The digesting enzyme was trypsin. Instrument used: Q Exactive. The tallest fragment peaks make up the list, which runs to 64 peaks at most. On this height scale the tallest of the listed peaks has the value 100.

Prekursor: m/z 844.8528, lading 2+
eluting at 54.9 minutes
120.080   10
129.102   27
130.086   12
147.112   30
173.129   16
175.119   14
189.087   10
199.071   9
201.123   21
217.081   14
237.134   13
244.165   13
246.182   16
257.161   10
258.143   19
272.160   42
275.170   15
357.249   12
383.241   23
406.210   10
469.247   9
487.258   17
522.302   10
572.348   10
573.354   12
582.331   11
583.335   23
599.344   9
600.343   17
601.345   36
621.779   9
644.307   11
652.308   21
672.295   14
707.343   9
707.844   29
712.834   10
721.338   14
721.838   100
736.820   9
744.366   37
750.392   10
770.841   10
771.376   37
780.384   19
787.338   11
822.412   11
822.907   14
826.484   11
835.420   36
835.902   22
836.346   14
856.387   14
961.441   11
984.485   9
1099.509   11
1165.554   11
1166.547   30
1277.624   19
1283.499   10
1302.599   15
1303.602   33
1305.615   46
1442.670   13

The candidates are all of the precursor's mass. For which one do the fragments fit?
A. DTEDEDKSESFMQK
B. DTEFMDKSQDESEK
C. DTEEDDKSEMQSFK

The peptide is DTEDEDKSESFMQK (A).

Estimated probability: 99%
Peak annotations: 120.080 imm(F); 129.102 y1-H2O; 130.086 y1-NH3; 147.112 y1; 189.087 a2; 199.071 b2-H2O; 217.081 b2; 257.161 y2-H2O; 258.143 y2-NH3; 275.170 y2; 406.210 y3; 672.295 y11^2; 736.820 y12^2; 787.338 y13^2; 836.346 parent-NH3^2; 856.387 y7; 984.485 y8; 1099.509 y9; 1283.499 b11